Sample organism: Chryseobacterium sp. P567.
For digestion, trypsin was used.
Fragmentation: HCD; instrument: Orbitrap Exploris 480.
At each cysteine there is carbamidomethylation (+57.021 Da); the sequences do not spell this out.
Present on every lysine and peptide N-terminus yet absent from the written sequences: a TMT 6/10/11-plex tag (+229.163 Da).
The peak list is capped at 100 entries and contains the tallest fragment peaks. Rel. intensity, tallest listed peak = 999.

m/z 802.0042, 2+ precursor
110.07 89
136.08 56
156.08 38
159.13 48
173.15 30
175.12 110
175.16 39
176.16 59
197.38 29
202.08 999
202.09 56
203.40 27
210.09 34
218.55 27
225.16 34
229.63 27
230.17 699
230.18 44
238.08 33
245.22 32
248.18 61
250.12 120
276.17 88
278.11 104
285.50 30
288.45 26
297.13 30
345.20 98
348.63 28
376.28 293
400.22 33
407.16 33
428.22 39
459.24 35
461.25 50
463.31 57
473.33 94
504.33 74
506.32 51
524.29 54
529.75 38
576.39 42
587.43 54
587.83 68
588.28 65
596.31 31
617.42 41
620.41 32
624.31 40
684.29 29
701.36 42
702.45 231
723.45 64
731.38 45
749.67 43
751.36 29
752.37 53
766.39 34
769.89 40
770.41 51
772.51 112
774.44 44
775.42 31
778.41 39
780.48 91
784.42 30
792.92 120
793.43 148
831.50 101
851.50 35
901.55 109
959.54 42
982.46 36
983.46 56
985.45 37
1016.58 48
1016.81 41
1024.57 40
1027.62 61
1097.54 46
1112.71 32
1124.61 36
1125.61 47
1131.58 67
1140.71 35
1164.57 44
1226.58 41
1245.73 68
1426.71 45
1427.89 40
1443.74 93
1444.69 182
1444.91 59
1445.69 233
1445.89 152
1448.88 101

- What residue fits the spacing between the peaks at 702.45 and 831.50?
  The gap is 129.05, which matches glutamate (E), residue mass 129.04.

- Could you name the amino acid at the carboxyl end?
  K, that is, lysine.

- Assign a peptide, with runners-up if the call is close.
  1) KDEPVISK (confidence 0.98)

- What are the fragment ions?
  * 376.28 = y1
* 463.31 = y2
* 576.39 = y3
* 772.51 = y5
* 901.55 = y6
* 1016.58 = y7
* 587.43 = b1
* 702.45 = b2
* 831.50 = b3
* 1027.62 = b5
* 1140.71 = b6
* 1112.71 = a6
* 230.17 = intact tag